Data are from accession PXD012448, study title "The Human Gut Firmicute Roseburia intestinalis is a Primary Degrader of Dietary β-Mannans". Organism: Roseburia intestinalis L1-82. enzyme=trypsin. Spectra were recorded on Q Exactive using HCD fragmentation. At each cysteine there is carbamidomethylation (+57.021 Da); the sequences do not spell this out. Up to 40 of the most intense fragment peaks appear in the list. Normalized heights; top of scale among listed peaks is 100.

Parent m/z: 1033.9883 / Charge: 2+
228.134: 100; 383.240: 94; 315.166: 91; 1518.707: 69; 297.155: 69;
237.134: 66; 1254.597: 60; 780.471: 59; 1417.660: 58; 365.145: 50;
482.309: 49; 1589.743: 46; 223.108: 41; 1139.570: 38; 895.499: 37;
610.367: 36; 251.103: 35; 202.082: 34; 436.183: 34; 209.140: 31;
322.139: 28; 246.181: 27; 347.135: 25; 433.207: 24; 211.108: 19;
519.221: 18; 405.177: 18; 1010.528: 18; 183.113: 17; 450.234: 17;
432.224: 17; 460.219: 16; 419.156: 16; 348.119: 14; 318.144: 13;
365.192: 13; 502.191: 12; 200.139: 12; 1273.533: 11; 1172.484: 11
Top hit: INSYATYDEDDGIQVHVK - secure
Molecular formula: C90H135N23O33
Error: +1.3 ppm
Explained intensity: 88%
Bond coverage: 14 of 17
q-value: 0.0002
From protein: Uncharacterized protein (RIL182_01434, C7GGY8)
Protein's organism: Roseburia intestinalis
Observed mass: 2065.962 Da
Residues the ladder does not order: I1-N2, G12-I13, V17-K18
Labelled peaks:
228.134: 100 "b2"; 383.240: 94 "y3"; 315.166: 91 "b3"; 1518.707: 69 "y13"; 297.155: 69 "b3-H2O";
237.134: 66 "int VH"; 1254.597: 60 "y11"; 780.471: 59 "y7"; 1417.660: 58 "y12"; 365.145: 50 "int NSY";
482.309: 49 "y4"; 1589.743: 46 "y14"; 223.108: 41 "int SY-CO"; 1139.570: 38 "y10"; 895.499: 37 "y8";
610.367: 36 "y5"; 251.103: 35 "int SY"; 202.082: 34 "int NS"; 436.183: 34 "int NSYA"; 209.140: 31 "int VH-CO";
322.139: 28 "int SYA"; 246.181: 27 "y2"; 347.135: 25 "int NSY-H2O"; 433.207: 24 "n/a"; 211.108: 19 "b2-NH3";
519.221: 18 "n/a"; 405.177: 18 "n/a"; 1010.528: 18 "y9"; 183.113: 17 "n/a"; 450.234: 17 "n/a";
432.224: 17 "n/a"; 460.219: 16 "b4-H2O"; 419.156: 16 "n/a"; 348.119: 14 "n/a"; 318.144: 13 "n/a";
365.192: 13 "int QVH"; 502.191: 12 "n/a"; 200.139: 12 "a2"; 1273.533: 11 "n/a"; 1172.484: 11 "b10"